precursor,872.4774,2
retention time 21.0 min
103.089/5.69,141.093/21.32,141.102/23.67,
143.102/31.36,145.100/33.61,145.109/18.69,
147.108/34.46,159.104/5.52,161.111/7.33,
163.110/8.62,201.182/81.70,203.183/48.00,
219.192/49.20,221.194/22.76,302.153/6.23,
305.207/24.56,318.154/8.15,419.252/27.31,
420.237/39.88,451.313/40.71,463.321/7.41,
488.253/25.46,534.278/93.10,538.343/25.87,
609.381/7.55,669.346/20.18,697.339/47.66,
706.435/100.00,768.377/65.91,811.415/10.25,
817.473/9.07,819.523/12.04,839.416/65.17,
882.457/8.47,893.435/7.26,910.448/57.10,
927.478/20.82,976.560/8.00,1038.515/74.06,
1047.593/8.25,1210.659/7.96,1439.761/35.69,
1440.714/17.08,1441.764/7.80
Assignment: [+304.2054]-NN[+0.9840]YAAAQPASK[+304.2054], probability 0.60 / [+304.2054]-N[+0.9840]NYAAAQPASK[+304.2054], probability 0.40
Precursor neutral mass: 1742.940 Da
Peak assignments for the leading candidate:
- y1, 451.31
- y2, 538.34
- y3, 609.38
- y4, 706.44
- y7, 976.56
- y8, 1047.59
- y9, 1210.66
- b1, 419.25
- b2, 534.28
- b3, 697.34
- b4, 768.38
- b5, 839.42
- b6, 910.45
- b7, 1038.52
- y5-NH3, 817.47
- b6-NH3, 893.44
- a3, 669.35
- a5, 811.42
- a6, 882.46
- tag ion, 305.21

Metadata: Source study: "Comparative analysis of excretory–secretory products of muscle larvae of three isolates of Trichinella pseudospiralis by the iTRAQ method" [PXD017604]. The origin of the sample is Trichinella pseudospiralis. Experimental condition: material: excretory-secretory products of muscle larvae; time: muscle larva stage; isolates mixed: USA, Australia, Russia (2 channels each). Peptides were produced with trypsin as the protease. Acquired on Q Exactive.